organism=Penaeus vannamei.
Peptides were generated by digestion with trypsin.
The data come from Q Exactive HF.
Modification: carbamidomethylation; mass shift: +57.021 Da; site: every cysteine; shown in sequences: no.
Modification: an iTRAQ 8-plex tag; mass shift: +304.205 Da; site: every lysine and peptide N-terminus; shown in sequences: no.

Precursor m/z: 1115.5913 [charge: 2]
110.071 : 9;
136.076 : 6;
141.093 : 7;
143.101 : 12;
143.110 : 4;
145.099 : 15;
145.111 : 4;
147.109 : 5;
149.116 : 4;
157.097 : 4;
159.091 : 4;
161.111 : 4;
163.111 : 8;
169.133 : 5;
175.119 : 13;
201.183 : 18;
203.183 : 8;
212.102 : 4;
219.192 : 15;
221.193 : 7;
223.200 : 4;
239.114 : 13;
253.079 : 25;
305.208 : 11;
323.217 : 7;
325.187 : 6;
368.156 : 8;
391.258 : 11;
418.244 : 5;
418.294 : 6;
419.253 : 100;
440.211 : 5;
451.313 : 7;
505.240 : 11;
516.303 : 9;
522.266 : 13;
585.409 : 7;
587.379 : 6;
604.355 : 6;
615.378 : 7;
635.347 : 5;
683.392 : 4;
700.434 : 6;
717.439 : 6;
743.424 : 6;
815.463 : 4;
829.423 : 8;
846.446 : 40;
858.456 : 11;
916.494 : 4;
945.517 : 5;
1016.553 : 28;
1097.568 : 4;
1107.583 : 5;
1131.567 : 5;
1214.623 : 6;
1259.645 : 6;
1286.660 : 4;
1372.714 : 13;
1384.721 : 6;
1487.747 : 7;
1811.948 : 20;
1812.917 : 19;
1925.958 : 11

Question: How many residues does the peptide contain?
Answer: Length: 17 residues.

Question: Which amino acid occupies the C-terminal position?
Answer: Y = tyrosine.

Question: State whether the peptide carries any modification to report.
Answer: No, there is none to report.

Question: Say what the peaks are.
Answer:
* 522.266 = y(4)
* 635.347 = y(5) +L
* 846.446 = y(7) +PN
* 945.517 = y(8) +V
* 1016.553 = y(9) +A
* 1131.567 = y(10) +D
* 1259.645 = y(11) +Q
* 1372.714 = y(12) +L
* 1487.747 = y(13) +D
* 1811.948 = y(16) +PVQ
* 419.253 = b(1) +N
* 516.303 = b(2) +P
* 615.378 = b(3) +V
* 743.424 = b(4) +Q
* 858.456 = b(5) +D
* 1214.623 = b(8) +LQD
* 1384.721 = b(10) +AV
* 505.240 = y(4)-NH3
* 829.423 = y(7)-NH3
* 391.258 = a(1)
* 587.379 = a(3)
* 212.102 = int. PN
* 325.187 = int. PVQ
* 440.211 = int. PVQD
* 136.076 = Imm-Y

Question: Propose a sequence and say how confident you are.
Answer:
- NPVQDLQDAVPNLPSRY (very strong)